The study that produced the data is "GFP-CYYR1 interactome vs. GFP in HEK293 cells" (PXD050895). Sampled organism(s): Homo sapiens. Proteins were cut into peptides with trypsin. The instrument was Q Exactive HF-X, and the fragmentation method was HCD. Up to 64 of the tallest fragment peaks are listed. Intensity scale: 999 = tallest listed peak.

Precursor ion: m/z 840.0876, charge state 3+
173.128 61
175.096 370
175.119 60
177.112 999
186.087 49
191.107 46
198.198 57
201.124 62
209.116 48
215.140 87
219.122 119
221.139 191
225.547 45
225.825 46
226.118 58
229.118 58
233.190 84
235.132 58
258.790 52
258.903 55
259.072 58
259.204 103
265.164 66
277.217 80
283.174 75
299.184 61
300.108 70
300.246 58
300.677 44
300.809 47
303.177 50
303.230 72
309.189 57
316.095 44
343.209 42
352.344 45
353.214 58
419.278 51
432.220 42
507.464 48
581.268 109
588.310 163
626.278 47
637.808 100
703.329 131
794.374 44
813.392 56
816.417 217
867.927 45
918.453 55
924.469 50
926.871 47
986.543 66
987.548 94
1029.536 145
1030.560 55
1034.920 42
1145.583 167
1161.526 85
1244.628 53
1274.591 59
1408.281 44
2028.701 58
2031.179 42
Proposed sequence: NADALRNYENLVDTLLDGVEQR [very high]
Modified residues: none
Calculated monoisotopic mass: 2517.2459 Da
Error: -2.0 ppm
Cleavages seen: 12 of 21
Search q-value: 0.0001
Measured neutral mass: 2517.241 Da
Order taken from the database: N1-A2, D3-Y8, E9-N10, T14-L15, G18-V19
Explained peaks: 175.119 = y1 +R, 303.177 = y2 +Q, 432.220 = y3 +E, 588.310 = y5 +GV, 703.329 = y6 +D, 816.417 = y7 +L, 1030.560 = y9 +TL, 1145.583 = y10 +D, 1244.628 = y11 +V, 186.087 = b2 +NA, 918.453 = b8, 1161.526 = b10 +EN, 581.268 = b10²⁺, 1274.591 = b11 +L, 637.808 = b11²⁺